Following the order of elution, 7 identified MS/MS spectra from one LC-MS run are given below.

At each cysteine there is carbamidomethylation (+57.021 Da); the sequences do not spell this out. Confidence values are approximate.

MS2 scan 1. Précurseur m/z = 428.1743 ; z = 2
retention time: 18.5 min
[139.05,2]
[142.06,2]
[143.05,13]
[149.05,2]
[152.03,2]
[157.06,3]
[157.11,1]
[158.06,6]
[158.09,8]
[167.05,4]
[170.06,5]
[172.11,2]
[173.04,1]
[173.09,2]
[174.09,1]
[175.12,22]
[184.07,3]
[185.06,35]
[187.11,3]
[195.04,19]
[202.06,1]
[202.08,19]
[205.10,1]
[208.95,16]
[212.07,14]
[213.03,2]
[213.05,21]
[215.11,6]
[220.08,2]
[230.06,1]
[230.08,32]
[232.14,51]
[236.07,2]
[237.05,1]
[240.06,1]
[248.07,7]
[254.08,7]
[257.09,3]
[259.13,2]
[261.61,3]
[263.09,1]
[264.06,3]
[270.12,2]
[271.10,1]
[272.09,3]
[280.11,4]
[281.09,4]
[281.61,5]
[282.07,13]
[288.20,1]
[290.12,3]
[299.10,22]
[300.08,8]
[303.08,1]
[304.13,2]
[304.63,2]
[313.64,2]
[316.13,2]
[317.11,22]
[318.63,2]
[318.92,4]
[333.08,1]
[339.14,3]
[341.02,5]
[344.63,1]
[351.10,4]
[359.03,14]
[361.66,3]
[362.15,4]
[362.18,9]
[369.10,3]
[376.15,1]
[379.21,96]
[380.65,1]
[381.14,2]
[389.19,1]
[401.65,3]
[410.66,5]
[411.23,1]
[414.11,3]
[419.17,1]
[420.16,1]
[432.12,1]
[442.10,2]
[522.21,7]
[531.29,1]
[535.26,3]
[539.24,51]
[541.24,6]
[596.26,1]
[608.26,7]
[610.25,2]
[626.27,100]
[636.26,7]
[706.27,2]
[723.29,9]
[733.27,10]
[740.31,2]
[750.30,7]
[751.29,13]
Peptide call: DNSCFGR
Reliability: 99%
Elemental formula: C33H50N12O13S | Monoisotopic mass: 854.3341 Da | Precursor neutral mass: 854.334 Da
Peak assignments: [(626.27, "y5"), (379.21, "y3"), (232.14, "y2"), (539.24, "y4"), (230.08, "b2"), (175.12, "y1"), (317.11, "b3"), (299.10, "b3-H2O"), (213.05, "b2-NH3"), (202.08, "a2"), (212.07, "b2-H2O"), (362.18, "y3-NH3"), (723.29, "y6-NH3"), (300.08, "b3-NH3"), (158.09, "y1-NH3"), (248.07, "int. SC"), (608.26, "y5-H2O"), (522.21, "y4-NH3"), (215.11, "y2-NH3"), (261.61, "y4-NH3²⁺"), (361.66, "y6-H2O²⁺"), (740.31, "y6"), (304.63, "y5-H2O²⁺"), (270.12, "y4²⁺"), (313.64, "y5²⁺"), (220.08, "int. SC-CO"), (230.06, "int. SC-H2O"), (205.10, "int. FG"), (419.17, "precursor-H2O²⁺"), (157.11, "y1-H2O")]

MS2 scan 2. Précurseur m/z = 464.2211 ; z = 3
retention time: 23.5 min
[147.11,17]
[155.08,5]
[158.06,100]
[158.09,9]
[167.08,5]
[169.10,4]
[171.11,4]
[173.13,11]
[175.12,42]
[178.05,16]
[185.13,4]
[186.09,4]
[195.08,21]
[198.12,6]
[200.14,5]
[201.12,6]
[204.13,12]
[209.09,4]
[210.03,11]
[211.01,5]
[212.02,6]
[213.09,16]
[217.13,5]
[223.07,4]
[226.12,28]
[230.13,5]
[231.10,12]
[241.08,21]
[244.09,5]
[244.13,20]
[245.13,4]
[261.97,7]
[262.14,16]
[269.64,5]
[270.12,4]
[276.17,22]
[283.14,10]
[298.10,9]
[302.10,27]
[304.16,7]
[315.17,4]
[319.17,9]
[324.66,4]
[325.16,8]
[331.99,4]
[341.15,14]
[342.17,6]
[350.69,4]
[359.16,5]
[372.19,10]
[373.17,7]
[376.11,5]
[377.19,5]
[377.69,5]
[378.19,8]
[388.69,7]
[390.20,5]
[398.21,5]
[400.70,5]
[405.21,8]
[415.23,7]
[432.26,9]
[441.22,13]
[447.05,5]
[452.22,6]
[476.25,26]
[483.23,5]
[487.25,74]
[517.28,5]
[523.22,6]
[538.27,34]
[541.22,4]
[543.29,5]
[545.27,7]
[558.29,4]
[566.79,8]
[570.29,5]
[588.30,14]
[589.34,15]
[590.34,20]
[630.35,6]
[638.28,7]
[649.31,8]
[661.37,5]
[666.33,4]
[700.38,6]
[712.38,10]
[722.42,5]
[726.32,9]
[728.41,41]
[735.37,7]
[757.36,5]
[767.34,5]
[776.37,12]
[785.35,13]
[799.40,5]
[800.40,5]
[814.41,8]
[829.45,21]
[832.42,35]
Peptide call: EEGDKPFTPQDK
Reliability: 99%
Elemental formula: C60H91N15O23 | Monoisotopic mass: 1389.6412 Da | Precursor neutral mass: 1389.641 Da
Peak assignments: [(487.25, "y4"), (832.42, "y7"), (538.27, "y9²⁺"), (302.10, "int. EGD"), (241.08, "b2-H2O"), (244.13, "y4²⁺"), (147.11, "y1"), (262.14, "y2"), (588.30, "y5"), (341.15, "int. PQD"), (785.35, "b7-H2O"), (231.10, "a2"), (372.19, "y3-H2O"), (566.79, "y10²⁺"), (814.41, "y7-H2O"), (378.19, "y10³⁺"), (638.28, "b6-H2O"), (735.37, "y6"), (373.17, "y3-NH3"), (398.21, "int. GDKP"), (390.20, "y3"), (570.29, "y5-H2O"), (541.22, "b5-H2O")]

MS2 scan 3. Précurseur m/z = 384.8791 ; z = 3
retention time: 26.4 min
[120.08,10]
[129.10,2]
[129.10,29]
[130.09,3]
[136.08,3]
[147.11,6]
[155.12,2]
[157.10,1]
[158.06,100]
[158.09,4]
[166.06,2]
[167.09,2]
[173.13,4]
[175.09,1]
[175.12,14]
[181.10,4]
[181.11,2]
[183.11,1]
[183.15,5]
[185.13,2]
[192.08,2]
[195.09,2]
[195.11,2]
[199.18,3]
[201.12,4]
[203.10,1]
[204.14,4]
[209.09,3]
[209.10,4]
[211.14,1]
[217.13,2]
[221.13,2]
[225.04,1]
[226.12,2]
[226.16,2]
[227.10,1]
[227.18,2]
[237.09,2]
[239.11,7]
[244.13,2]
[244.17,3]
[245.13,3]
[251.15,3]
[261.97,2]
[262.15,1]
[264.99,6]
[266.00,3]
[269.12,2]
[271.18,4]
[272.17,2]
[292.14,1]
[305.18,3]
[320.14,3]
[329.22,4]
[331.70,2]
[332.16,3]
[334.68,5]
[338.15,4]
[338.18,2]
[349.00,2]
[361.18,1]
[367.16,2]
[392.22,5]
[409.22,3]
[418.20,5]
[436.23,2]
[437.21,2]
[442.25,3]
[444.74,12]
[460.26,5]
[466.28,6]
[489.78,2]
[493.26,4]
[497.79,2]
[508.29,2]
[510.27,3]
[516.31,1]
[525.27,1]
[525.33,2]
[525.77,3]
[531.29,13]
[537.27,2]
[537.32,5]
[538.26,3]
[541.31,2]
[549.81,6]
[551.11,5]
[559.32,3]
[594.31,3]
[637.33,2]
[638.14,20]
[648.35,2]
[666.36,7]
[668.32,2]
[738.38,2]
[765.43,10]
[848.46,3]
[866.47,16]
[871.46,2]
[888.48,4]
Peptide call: KPFSVTTSTGK
Reliability: 90%
Elemental formula: C51H85N13O17 | Monoisotopic mass: 1151.6186 Da | Precursor neutral mass: 1151.615 Da
Peak assignments: [(129.10, "y1-H2O"), (120.08, "F immonium"), (147.11, "y1"), (392.22, "y4"), (460.26, "b4"), (493.26, "y5"), (204.14, "y2"), (559.32, "b5"), (594.31, "y6"), (442.25, "b4-H2O"), (305.18, "y3"), (130.09, "y1-NH3"), (541.31, "b5-H2O"), (226.16, "b2")]

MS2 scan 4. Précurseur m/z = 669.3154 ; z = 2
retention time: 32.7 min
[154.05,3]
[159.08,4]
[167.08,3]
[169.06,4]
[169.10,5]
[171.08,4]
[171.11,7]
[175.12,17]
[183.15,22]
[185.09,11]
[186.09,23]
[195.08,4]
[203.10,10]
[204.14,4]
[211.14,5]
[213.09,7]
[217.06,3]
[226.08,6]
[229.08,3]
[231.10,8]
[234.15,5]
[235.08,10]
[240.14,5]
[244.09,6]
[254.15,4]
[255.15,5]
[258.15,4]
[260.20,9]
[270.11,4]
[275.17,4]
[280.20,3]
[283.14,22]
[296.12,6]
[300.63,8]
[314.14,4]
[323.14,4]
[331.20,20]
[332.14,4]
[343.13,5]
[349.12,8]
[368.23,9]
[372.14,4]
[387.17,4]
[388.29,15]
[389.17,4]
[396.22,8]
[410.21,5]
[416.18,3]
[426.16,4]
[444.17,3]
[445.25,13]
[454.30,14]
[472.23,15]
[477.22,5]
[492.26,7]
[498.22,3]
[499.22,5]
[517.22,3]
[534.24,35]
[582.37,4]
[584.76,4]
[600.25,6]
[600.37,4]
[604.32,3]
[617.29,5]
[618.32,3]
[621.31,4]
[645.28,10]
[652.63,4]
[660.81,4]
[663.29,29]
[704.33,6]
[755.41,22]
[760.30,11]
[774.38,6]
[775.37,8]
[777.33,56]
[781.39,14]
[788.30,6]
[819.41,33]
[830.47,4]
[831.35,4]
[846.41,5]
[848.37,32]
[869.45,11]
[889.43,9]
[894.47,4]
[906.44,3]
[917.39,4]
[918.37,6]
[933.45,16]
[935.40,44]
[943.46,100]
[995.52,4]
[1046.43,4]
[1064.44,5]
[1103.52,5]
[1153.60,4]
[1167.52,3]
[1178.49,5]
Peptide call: AVSM(ox)NPTEGLM(ox)R
Reliability: 90%
Elemental formula: C53H92N16O20S2 | Monoisotopic mass: 1336.6115 Da | Precursor neutral mass: 1336.616 Da
Peak assignments: [(819.41, "y7"), (755.41, "y7-CH4SO"), (175.12, "y1"), (933.45, "y8"), (869.45, "y8-CH4SO"), (492.26, "y4"), (171.11, "b2"), (704.33, "y6-H2O"), (1103.52, "y10-CH4SO"), (410.21, "y7²⁺"), (240.14, "b3-H2O"), (621.31, "y5"), (258.15, "b3"), (387.17, "b4-H2O"), (1167.52, "y10")]

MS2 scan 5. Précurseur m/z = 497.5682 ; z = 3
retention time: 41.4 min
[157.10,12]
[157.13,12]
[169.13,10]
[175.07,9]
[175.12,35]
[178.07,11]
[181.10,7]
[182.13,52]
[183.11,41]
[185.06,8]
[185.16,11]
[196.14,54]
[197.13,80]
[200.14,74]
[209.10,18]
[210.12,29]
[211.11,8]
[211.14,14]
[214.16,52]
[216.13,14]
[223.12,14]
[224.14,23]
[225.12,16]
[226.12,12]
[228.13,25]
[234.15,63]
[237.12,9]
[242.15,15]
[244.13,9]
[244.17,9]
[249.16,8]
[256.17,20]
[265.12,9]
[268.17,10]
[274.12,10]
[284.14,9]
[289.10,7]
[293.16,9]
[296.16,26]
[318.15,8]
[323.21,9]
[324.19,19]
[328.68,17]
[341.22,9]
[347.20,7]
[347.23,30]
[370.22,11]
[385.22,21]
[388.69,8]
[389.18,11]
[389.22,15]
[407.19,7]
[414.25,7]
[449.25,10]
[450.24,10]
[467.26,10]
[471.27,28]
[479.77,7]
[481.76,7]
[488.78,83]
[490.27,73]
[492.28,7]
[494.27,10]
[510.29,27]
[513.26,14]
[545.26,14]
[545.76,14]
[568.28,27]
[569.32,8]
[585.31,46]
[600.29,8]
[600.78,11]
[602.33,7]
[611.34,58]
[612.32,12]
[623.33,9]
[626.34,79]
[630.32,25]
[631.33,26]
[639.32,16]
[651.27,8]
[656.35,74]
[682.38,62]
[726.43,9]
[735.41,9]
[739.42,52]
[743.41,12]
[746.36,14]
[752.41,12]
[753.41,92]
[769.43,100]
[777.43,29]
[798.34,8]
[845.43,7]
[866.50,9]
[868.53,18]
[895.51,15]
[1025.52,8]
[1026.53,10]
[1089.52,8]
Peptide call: LCQPM(ox)VDHFTAR
Reliability: 90%
Elemental formula: C63H99N19O19S2 | Monoisotopic mass: 1489.6806 Da | Precursor neutral mass: 1489.683 Da
Peak assignments: [(175.12, "y1"), (631.33, "y5"), (513.26, "y9-CH4SO²⁺"), (545.76, "y9²⁺ iso1"), (545.26, "y9²⁺"), (746.36, "y6"), (600.78, "y10-NH3²⁺"), (274.12, "b2"), (1026.53, "y9-CH4SO iso1"), (494.27, "y4"), (600.29, "y10-H2O²⁺"), (1025.52, "y9-CH4SO"), (1089.52, "y9"), (347.20, "y3"), (845.43, "y7")]
Another precursor seems to contribute: QLAATYLSK (2+), giving y2 234.15, b2 242.15, y3 347.23, y4 510.29, y5 611.34, y6 682.38, y7 753.41, y8 866.50

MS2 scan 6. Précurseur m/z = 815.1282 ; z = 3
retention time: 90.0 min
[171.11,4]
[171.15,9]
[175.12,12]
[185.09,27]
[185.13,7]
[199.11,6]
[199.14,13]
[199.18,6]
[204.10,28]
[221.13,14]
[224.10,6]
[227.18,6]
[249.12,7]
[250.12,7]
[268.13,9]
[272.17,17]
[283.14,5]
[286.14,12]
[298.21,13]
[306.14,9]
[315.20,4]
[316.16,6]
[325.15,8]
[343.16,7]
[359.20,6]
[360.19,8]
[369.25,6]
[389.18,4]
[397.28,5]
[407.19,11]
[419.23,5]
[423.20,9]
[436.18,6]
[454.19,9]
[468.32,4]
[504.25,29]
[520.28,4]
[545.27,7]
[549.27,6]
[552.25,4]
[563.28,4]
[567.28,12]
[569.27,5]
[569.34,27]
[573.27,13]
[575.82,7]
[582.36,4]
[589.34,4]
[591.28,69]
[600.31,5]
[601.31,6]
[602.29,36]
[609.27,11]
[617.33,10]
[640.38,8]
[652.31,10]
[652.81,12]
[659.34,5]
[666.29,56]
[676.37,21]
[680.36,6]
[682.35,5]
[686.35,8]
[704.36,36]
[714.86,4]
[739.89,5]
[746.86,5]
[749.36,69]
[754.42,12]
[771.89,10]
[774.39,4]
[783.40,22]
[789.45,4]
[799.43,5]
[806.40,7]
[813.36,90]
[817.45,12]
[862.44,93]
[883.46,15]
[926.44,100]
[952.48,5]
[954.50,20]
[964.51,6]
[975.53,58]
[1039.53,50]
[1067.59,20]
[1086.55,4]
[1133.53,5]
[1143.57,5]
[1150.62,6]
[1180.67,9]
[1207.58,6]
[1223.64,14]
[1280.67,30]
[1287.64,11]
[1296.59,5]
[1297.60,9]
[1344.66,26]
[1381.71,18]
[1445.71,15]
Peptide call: VVVVANPANTNALILAENAPSIPR
Reliability: 90%
Elemental formula: C108H183N31O33 | Monoisotopic mass: 2442.3595 Da | Precursor neutral mass: 2442.363 Da
Peak assignments: [(569.34, "y5"), (954.50, "y9"), (1067.59, "y10"), (272.17, "y2"), (883.46, "y8"), (199.14, "b2"), (298.21, "b3"), (754.42, "y7"), (175.12, "y1"), (171.15, "a2"), (1180.67, "y11"), (640.38, "y6"), (1150.62, "b12"), (397.28, "b4"), (582.36, "b6"), (468.32, "b5")]

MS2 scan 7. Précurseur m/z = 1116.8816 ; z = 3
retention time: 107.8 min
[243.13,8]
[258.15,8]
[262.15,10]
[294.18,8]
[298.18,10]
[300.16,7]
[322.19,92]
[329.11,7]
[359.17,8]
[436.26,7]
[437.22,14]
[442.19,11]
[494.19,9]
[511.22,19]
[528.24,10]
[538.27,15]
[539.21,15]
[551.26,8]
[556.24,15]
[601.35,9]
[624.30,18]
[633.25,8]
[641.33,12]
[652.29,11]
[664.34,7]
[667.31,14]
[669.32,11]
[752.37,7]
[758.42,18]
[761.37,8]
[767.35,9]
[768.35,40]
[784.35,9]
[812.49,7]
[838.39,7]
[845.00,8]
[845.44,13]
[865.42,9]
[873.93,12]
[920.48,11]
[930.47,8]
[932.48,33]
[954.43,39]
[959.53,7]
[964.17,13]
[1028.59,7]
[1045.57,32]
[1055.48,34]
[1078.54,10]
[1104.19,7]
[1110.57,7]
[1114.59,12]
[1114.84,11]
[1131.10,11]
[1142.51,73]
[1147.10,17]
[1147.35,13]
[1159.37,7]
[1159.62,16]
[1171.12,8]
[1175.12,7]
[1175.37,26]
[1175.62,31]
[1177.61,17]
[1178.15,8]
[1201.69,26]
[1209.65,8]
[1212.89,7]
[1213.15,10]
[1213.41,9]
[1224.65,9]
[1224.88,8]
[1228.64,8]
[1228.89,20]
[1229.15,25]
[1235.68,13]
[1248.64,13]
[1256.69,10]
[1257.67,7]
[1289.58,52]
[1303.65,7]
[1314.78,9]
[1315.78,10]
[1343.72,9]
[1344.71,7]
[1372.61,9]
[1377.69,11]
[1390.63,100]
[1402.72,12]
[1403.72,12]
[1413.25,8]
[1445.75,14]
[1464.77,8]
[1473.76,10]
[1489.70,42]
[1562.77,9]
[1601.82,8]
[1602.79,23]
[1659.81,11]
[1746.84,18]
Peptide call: GPAPLSLALAHCDVAESGLVTFSTWTETDFR
Reliability: 99%
Elemental formula: C149H226N38O48S | Monoisotopic mass: 3347.6132 Da | Precursor neutral mass: 3347.623 Da
Peak assignments: [(1390.63, "y11"), (322.19, "y2"), (1142.51, "y9"), (1289.58, "y10"), (1489.70, "y12"), (768.35, "y6"), (954.43, "y7"), (1055.48, "y8"), (1602.79, "b16"), (1746.84, "b18"), (538.27, "y4"), (437.22, "y3"), (1445.75, "a15"), (667.31, "y5"), (873.93, "b18²⁺"), (1403.72, "b14 iso1"), (1402.72, "b14"), (1659.81, "y14"), (528.24, "y8²⁺"), (298.18, "int. PLS"), (1473.76, "b15"), (1372.61, "y11-H2O"), (930.47, "b19²⁺"), (258.15, "int. SGL"), (300.16, "int. VAE"), (1303.65, "b13"), (436.26, "b5"), (1028.59, "b11")]

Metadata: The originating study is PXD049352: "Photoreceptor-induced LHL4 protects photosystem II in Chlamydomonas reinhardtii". Material from Chlamydomonas reinhardtii was analysed. Digested with trypsin. Measurements were performed with Orbitrap Exploris 480 as the instrument.